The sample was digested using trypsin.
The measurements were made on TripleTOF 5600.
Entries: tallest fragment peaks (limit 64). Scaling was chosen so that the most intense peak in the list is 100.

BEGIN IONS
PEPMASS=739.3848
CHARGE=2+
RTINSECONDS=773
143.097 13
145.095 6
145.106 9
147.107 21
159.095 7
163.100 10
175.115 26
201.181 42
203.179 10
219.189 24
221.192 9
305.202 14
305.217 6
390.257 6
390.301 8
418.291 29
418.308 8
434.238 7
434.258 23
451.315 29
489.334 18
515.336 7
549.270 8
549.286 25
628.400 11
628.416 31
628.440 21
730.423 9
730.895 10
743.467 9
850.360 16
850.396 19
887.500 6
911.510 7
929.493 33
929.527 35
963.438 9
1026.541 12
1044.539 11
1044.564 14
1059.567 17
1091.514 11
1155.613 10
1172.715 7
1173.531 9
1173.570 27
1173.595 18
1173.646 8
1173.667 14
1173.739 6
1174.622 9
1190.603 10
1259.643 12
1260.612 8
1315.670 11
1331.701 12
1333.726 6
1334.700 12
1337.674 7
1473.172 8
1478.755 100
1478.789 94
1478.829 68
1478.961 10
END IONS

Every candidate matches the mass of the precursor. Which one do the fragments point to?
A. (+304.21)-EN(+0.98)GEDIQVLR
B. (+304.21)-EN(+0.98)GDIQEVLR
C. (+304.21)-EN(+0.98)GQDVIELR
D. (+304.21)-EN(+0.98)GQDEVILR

Final answer: A, (+304.21)-EN(+0.98)GEDIQVLR.

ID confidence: secure
Interpreted peaks:
- 434.26: b1
- 515.34: y4
- 549.29: b2
- 628.42: y5
- 850.36: b5
- 911.51: y8-H2O
- 929.49: y8
- 963.44: b6
- 1026.54: y9-H2O
- 1044.54: y9
- 1091.51: b7
- 1173.57: b8-NH3
- 1190.60: b8